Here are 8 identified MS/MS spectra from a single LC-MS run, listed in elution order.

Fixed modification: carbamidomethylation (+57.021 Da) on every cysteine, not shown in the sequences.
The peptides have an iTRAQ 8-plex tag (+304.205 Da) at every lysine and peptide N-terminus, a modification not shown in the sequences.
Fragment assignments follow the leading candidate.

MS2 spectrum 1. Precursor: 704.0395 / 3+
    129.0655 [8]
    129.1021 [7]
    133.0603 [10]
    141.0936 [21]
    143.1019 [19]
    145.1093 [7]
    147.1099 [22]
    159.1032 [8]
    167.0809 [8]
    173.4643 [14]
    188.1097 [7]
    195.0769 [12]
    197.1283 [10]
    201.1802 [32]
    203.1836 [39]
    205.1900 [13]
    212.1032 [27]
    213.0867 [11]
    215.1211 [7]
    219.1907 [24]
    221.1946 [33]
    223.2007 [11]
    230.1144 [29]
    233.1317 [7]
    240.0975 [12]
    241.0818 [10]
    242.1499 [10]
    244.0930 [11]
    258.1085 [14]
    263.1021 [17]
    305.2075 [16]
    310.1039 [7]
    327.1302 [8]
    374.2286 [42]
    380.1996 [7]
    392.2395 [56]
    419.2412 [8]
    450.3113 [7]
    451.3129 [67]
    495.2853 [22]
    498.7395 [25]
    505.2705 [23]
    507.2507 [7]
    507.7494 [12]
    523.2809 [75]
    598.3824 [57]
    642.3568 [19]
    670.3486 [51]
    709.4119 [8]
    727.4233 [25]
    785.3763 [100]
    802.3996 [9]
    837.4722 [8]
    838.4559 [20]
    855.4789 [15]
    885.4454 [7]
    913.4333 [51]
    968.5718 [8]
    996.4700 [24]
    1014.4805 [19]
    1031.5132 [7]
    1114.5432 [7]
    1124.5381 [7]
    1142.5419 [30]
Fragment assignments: 240.10 internal QE-H2O | 242.15 internal QI | 244.09 internal DQ | 258.11 internal QE | 263.10 internal FD | 392.24 b1 | 419.24 y4-H2O²⁺ | 451.31 y1 | 495.29 a2 | 505.27 b2-H2O | 523.28 b2 | 598.38 y2 | 642.36 a3 | 670.35 b3 | 709.41 y3-H2O | 727.42 y3 | 785.38 b4 | 837.47 y4-H2O | 838.46 y4-NH3 | 855.48 y4 | 913.43 b5 | 968.57 y5 | 996.47 b6-H2O | 1014.48 b6 | 1114.54 a7 | 1142.54 b7
Call: SMFDQTQIQEFK, 99%

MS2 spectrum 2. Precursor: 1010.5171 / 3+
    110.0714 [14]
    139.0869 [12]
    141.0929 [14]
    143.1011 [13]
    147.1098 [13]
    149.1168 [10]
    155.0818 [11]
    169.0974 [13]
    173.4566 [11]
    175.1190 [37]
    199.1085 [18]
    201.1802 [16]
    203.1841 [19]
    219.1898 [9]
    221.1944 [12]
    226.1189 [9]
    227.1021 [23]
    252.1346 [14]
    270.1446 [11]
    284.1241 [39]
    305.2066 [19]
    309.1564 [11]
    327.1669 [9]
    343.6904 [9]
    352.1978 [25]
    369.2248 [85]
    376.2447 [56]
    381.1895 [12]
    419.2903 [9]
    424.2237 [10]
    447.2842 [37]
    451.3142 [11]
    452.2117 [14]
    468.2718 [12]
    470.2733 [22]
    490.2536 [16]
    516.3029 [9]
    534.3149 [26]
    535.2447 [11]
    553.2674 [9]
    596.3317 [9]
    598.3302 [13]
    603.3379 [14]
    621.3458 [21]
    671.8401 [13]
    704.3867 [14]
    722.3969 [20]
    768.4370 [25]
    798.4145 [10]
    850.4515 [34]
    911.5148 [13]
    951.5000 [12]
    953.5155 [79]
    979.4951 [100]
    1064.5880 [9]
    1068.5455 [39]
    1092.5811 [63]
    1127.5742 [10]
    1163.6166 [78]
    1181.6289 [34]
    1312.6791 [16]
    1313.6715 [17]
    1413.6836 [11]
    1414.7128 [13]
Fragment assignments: 155.08 internal GP | 169.10 internal AP | 175.12 y1 | 199.11 internal TP | 226.12 internal GPA | 227.10 internal PE | 252.13 internal PAT-H2O | 270.14 internal PAT | 284.12 internal PEG | 309.16 internal QTP-H2O | 327.17 internal QTP | 352.20 y3-NH3 | 369.22 y3 | 376.24 b1 | 419.29 a2 | 447.28 b2 | 452.21 internal PEGPA | 470.27 y4 | 516.30 b3-H2O | 534.31 b3 | 598.33 y5 | 603.34 b4-H2O | 621.35 b4 | 704.39 b5-H2O | 722.40 b5 | 768.44 y7 | 850.45 b6 | 951.50 a7 | 953.52 y9 | 979.50 b7 | 1064.59 a8 | 1068.55 y10 | 1092.58 b8 | 1163.62 b9 | 1181.63 y11 | 1312.68 y12 | 1313.67 y12 13C
Call: AASSTQELAPEGPATMLN[+0.9840]GQGLQTPPR via the M+2 peak, 90%

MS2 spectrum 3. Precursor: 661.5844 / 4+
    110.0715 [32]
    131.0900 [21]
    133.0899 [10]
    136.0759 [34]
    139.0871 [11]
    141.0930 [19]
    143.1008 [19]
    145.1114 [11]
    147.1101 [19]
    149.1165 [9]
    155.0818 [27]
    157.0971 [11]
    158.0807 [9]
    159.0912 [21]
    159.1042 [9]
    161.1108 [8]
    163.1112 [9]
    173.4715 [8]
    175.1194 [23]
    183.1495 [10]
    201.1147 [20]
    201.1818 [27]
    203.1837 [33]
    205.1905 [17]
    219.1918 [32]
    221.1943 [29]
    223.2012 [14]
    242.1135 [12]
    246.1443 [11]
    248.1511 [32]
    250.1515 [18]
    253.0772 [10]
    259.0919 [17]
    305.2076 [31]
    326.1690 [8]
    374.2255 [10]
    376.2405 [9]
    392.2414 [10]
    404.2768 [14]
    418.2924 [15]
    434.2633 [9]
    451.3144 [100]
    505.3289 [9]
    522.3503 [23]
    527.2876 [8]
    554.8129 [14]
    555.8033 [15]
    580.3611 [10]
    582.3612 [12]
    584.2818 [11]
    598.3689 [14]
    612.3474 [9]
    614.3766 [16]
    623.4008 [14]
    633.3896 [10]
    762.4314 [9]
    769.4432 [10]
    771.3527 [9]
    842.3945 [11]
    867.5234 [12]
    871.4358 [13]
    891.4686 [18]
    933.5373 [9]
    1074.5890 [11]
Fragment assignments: 110.07 imm(H) | 175.12 y1 | 392.24 b1 | 505.33 b2 | 584.28 y10²⁺ | 633.39 b3 | 762.43 b4 | 771.35 y6 | 842.39 y7 | 891.47 b5
Call: SLQEEFPGVPSPLDAAVECHR via the M+1 peak, 90%

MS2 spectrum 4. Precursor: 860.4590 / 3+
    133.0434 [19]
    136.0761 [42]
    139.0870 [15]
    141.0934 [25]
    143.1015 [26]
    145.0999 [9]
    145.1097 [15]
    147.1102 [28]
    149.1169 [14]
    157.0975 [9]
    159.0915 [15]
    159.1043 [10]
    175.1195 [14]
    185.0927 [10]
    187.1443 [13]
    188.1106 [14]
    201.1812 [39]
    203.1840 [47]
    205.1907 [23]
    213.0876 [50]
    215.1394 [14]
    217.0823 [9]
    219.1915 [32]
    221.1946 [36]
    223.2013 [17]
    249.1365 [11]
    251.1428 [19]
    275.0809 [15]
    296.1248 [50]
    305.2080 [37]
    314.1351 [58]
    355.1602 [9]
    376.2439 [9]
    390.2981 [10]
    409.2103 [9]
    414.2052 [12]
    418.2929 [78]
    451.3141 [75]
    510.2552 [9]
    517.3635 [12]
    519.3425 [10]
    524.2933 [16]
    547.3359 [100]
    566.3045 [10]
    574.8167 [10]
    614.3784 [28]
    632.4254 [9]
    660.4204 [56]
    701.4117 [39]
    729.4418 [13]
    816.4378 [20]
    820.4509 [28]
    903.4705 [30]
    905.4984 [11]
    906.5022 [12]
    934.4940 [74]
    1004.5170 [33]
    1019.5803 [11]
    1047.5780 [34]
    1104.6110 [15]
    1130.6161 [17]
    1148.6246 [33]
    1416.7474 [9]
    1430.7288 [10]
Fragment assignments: 133.04 imm(C(cam)) | 136.08 imm(Y) | 185.09 internal PD-CO | 187.14 internal LT-CO | 213.09 internal PD | 215.14 internal LT | 217.08 internal DT | 275.08 internal CN | 296.12 internal TPD-H2O | 314.14 internal TPD | 390.30 a1 | 418.29 b1 | 451.31 y1 | 519.34 a2 | 547.34 b2 | 614.38 y2 | 632.43 a3 | 660.42 b3 | 701.41 y3 | 816.44 y4 | 820.45 b4 | 903.47 y5 | 906.50 a5 | 934.49 b5 | 1004.52 y6 | 1019.58 a6 | 1047.58 b6 | 1130.62 b7-H2O | 1148.62 b7 | 1430.73 y10
Call: LEICNLTPDTLTSDSYK via the M+1 peak, 99%

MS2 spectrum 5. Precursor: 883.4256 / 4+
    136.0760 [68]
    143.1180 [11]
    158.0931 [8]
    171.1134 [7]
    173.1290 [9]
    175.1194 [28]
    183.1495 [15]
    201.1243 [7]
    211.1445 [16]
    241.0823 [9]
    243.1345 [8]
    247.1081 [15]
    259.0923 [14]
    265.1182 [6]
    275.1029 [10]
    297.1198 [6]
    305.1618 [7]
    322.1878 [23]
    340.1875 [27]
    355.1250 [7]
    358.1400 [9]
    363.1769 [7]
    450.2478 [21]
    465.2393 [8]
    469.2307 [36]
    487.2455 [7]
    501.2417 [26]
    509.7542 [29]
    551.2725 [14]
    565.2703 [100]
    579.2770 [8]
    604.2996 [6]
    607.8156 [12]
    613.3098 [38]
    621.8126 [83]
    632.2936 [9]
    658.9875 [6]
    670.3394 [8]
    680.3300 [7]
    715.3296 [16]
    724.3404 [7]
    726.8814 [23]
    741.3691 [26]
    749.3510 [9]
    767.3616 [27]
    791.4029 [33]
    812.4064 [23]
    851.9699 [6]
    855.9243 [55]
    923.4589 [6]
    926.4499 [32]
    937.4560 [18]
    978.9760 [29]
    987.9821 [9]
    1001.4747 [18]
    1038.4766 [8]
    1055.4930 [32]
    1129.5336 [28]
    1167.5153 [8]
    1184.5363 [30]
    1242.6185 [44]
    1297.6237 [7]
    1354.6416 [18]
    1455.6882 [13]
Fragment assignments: 136.08 imm(Y) | 143.12 internal GL-CO | 158.09 y1-NH3 | 171.11 internal GL | 173.13 internal TV-CO | 175.12 y1 | 183.15 internal IP-CO | 201.12 internal TV | 211.14 internal IP | 241.08 internal EE-H2O | 243.13 internal LE | 247.11 internal YT-H2O | 259.09 internal EE | 265.12 internal YT | 305.16 y2-NH3 | 322.19 y2 | 340.19 internal PLE | 363.18 internal PHQ | 450.25 y3 | 465.24 b1 | 469.23 internal PLEE | 501.24 b6²⁺ | 565.27 b7²⁺ | 579.28 b2 | 613.31 y4 | 621.81 b8²⁺ | 632.29 internal PLEEY | 670.34 b9²⁺ | 680.33 b3 | 724.34 y5-NH3 | 726.88 b10²⁺ | 741.37 y5 | 749.35 b4-H2O | 767.36 b4 | 791.40 b11²⁺ | 812.41 y6 | 855.92 b12²⁺ | 926.45 y7 | 937.46 b13²⁺ | 978.98 b14-H2O²⁺ | 987.98 b14²⁺ | 1001.47 b6 | 1038.48 y8-NH3 | 1055.49 y8 | 1129.53 b7 | 1167.52 y9-NH3 | 1184.54 y9 | 1242.62 b8 | 1297.62 y10 | 1354.64 y11 | 1455.69 y12
Call: CNTSPHQIPLEEYTVTGLEENAQYQFR via the M+2 peak, 99%

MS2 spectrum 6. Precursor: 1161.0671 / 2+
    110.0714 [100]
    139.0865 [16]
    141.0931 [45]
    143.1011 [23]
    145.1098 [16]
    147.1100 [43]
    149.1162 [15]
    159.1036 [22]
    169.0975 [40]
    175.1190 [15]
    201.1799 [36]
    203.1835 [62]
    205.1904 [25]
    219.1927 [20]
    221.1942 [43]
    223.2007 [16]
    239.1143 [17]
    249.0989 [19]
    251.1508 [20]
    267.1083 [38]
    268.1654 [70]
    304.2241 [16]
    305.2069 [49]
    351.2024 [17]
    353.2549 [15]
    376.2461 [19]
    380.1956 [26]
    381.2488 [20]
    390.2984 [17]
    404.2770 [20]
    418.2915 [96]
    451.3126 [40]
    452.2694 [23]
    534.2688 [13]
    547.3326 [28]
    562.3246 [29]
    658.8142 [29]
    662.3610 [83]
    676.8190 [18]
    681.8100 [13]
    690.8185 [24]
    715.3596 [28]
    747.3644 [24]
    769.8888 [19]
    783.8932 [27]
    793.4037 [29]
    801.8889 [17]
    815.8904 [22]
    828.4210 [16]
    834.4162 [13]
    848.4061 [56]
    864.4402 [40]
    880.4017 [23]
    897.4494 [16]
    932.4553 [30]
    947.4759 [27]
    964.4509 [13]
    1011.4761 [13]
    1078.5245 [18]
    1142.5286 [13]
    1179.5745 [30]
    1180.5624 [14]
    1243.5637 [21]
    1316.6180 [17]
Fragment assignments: 110.07 imm(H) | 268.17 internal PAV | 381.25 internal PAVL | 390.30 a1 | 418.29 b1 | 547.33 b2 | 562.32 y5 | 662.36 b3 | 681.81 b9-H2O²⁺ | 690.82 b9²⁺ | 747.36 b10²⁺ | 793.40 b4 | 815.89 b11²⁺ | 828.42 y7 | 864.44 b5 | 880.40 b12²⁺ | 947.48 b6-CH4SO | 964.45 b14²⁺ | 1011.48 b6 | 1078.52 b7-CH4SO | 1142.53 b7 | 1243.56 b8 | 1316.62 b9-CH4SO
Call: IEDMAM[+15.9949]MTHLHEPAVLY, 95%

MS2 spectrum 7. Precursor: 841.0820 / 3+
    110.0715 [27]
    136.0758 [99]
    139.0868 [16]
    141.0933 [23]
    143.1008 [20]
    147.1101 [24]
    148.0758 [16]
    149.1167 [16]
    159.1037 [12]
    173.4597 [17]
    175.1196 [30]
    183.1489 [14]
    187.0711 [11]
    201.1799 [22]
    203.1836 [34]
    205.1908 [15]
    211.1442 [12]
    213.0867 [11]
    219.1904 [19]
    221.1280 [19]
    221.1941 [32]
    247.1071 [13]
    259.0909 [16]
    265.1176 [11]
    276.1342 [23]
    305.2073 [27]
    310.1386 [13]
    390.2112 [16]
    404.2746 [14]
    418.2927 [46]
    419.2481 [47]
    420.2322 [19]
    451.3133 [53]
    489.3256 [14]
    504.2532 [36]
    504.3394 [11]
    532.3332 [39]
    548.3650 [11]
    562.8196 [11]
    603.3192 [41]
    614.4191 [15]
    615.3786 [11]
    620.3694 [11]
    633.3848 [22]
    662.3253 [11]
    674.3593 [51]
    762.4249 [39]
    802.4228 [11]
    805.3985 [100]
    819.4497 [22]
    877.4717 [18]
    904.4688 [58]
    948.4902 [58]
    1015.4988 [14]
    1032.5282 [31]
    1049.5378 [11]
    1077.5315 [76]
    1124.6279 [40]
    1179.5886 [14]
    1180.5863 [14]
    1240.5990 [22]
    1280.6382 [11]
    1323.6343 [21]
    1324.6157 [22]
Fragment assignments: 136.08 imm(Y) | 175.12 y1 | 187.07 internal EG | 247.11 internal YT-H2O | 259.09 internal EE | 265.12 internal YT | 276.13 internal FQ | 390.21 y4 | 419.25 b1 | 504.25 y5 | 504.34 a2 | 532.33 b2 | 603.32 y6 | 615.38 b3-H2O | 633.38 b3 | 674.36 y7 | 762.42 b4 | 802.42 b5-NH3 | 805.40 y8 | 819.45 b5 | 904.47 y9 | 948.49 b6 | 1015.50 y10-NH3 | 1032.53 y10 | 1049.54 a7 | 1077.53 b7 | 1179.59 y11 | 1180.59 y11 13C | 1240.60 b8 | 1280.64 y12 | 1323.63 b9-H2O | 1324.62 b9-NH3
Call: NLTEGEEYTFQVMAVNSAGR via the M+1 peak, 99%

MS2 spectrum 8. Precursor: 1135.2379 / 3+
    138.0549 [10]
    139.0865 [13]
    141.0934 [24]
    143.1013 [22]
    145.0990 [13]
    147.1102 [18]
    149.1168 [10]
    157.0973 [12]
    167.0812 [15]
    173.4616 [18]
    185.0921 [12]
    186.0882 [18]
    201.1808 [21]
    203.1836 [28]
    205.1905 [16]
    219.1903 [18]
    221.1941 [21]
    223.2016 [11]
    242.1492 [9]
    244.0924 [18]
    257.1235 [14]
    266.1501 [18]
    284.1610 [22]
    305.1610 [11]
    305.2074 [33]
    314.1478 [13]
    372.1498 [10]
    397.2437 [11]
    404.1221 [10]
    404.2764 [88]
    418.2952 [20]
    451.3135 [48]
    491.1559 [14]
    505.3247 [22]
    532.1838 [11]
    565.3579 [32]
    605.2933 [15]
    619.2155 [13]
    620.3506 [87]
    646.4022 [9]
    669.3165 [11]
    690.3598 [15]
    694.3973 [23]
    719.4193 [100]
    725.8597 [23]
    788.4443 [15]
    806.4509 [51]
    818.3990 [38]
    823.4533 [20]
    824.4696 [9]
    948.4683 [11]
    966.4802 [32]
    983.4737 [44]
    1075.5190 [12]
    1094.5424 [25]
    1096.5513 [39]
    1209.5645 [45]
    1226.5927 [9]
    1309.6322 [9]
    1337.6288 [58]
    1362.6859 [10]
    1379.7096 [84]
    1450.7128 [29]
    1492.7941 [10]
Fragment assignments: 157.10 internal PS-CO | 167.08 internal PS-H2O | 185.09 internal PS | 186.09 internal QG | 242.15 internal QI | 244.09 internal QD | 257.12 internal QGA | 266.15 internal PSV-H2O | 284.16 internal PSV | 372.15 internal QDQ | 397.24 internal LPSV | 404.12 internal CQD | 404.28 b1 | 451.31 y1 | 491.16 internal SCQD | 505.32 b2 | 565.36 y2 | 620.35 b3 | 690.36 y9²⁺ | 694.40 y3 | 719.42 b4 | 788.44 b5-H2O | 806.45 b5 | 823.45 y4 | 948.47 b6-H2O | 966.48 b6 | 983.47 y5 | 1094.54 b7 | 1096.55 y6 | 1209.56 b8 | 1309.63 a9 | 1337.63 b9 | 1362.69 y9-NH3 | 1379.71 y9 | 1450.71 b10 | 1492.79 y10
Call: VTDVSCQDQIQGAGFLPSVLCEENK via the M+1 peak, 99%

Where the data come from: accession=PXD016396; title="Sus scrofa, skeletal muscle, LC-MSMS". The biological source of the sample is Sus scrofa domesticus. Weaned piglets were fed a control diet (1.31% lysine), a lysine-deficient diet (0.83%), or a lysine-deficient diet followed by rescue with the control level, to test whether satellite cells and the mTORC1 pathway mediate lysine-driven muscle growth. Longissimus dorsi muscle from day 28 was analysed by 8-plex iTRAQ proteomics, with the three diet groups multiplexed in each run. Sample details: run type: fraction series; strain: Duroc x Landrace x Large White crossbred; material: longissimus dorsi skeletal muscle; multiplexed diets: control (1.31% lysine), lysine deficiency (0.83% lysine), lysine rescue, pooled reference; fraction: 14. The proteins underwent trypsin digestion. The peptide ions were fragmented by HCD; the mass spectrometer was Orbitrap Fusion.